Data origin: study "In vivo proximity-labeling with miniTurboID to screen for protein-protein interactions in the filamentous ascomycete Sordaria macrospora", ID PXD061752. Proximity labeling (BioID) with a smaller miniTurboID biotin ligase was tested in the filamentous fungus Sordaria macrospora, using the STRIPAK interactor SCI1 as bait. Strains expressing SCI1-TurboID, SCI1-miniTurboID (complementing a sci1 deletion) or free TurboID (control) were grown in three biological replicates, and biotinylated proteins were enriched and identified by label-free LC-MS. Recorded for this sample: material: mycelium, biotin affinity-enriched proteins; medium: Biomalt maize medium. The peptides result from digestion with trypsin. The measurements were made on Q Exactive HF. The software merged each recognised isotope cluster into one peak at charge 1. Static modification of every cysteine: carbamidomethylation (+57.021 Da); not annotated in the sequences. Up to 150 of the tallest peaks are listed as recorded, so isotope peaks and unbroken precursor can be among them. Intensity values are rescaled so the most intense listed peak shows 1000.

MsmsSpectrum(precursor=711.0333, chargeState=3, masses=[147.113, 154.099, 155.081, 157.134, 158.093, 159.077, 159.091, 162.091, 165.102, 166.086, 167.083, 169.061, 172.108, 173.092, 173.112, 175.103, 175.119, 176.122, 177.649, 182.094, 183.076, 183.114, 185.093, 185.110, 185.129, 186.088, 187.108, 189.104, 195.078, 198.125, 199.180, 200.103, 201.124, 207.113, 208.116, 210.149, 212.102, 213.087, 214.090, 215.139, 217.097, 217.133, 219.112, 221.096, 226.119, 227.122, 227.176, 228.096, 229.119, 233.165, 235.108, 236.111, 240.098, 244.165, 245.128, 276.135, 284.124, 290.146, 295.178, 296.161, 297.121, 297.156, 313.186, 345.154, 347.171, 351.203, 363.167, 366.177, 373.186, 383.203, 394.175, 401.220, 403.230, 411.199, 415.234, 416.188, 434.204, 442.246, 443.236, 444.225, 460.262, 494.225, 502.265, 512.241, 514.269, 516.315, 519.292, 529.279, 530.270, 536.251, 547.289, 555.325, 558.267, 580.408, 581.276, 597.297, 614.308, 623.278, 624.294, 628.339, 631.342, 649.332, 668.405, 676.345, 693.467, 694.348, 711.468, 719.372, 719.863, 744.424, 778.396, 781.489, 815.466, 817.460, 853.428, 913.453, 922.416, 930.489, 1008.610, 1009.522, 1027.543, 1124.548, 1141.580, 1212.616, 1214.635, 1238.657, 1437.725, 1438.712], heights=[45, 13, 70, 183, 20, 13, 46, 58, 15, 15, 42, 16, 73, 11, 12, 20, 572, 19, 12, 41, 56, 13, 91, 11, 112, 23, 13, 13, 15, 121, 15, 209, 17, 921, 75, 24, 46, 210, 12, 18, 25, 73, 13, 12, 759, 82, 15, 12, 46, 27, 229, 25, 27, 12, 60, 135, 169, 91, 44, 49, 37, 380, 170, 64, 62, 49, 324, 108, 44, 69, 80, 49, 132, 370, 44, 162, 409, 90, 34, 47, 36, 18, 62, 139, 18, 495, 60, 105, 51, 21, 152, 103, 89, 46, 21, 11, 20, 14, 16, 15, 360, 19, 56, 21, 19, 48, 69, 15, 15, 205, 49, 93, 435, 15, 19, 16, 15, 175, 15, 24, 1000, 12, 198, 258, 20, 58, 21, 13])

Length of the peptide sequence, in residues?
19 amino acid residues.

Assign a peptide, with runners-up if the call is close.
  SFQALFPQANPDALDLLDR | secure, 99%

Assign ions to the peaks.
175.119: y1 | 290.146: y2 | 403.230: y3 | 516.315: y4 | 631.342: y5 | 744.424: y6 | 815.466: y7 | 930.489: y8 | 1027.543: y9 | 1141.580: y10 | 1212.616: y11 | 1437.725: y13 | 719.372: y13++ | 235.108: b2 | 363.167: b3 | 434.204: b4 | 547.289: b5 | 158.093: y1-NH3 | 217.097: b2-H2O | 345.154: b3-H2O | 529.279: b5-H2O | 676.345: b6-H2O | 207.113: a2 | 519.292: a5 | 157.134: internal-AL-CO | 172.108: internal-QA-CO | 185.093: internal-PD-CO | 185.129: internal-AL | 186.088: internal-AN | 198.125: internal-PQ-CO | 199.180: internal-LL-CO | 200.103: internal-QA | 201.124: internal-LD-CO | 212.102: internal-NP | 213.087: internal-PD | 217.133: internal-FP-CO | 226.119: internal-PQ | 227.176: internal-LL | 229.119: internal-LD | 245.128: internal-FP | 276.135: internal-FQ | 284.124: internal-PDA | 297.156: internal-PQA | 313.186: internal-QAL | 347.171: internal-FQA | 373.186: internal-FPQ | 411.199: internal-PQAN | 444.225: internal-FPQA | 623.278: internal-PQANPD | 173.112: internal-QA-CO iso1 | 176.122: y1 iso1 | 208.116: a2 iso1 | 214.090: internal-PD iso1 | 227.122: internal-PQ iso1 | 236.111: b2 iso1

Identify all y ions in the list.
y1, y2, y3, y4, y5, y6, y7, y8, y9, y10, y11 and y13.

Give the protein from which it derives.
Mitogen-activated protein kinase (mak1, A0A8S8ZXR9), residues 275 to 293.

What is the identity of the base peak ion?
The peak at m/z 1027.543 is y9: the last 9 residues (PDALDLLDR), charge 1+.

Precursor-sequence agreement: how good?
The theoretical m/z is 711.0321, which gives an error of +1.6 ppm.